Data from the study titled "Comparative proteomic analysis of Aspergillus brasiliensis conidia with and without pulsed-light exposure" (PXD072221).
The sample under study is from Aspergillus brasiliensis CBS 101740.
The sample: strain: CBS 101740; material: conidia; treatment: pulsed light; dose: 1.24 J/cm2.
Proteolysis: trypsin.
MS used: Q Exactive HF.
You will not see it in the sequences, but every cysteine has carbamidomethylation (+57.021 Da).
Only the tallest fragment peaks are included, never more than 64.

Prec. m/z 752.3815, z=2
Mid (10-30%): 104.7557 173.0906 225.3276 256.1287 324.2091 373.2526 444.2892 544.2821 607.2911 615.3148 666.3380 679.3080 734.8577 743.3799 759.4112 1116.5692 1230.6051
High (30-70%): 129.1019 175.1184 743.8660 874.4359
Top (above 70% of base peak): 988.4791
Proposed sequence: ATTNKNDWEAVVR
Probability: 99%
Elemental formula: C64H102N20O22
Monoisotopic mass: 1502.7478 Da
Error: +0.5 ppm
Intensity explained: 73%
Backbone bonds with an ion: 9 of 12
Source protein: DJ-1/PfpI domain-containing protein (ASPBRDRAFT_81985, A0A1L9UMH2)
Protein positions: 144-156
Measured neutral mass: 1502.748 Da
Residues whose order the peaks leave open: A1-T2, W8-E9
Matched peaks: 173.0906 -> b2 | 175.1184 -> y1 | 256.1287 -> b3-H2O | 373.2526 -> y3 | 444.2892 -> y4 | 607.2911 -> y10-NH3^2 | 666.3380 -> y11^2 | 743.3799 -> precursor-H2O^2 | 743.8660 -> precursor-NH3^2 | 759.4112 -> y6 | 874.4359 -> y7 | 988.4791 -> y8 | 1116.5692 -> y9 | 1230.6051 -> y10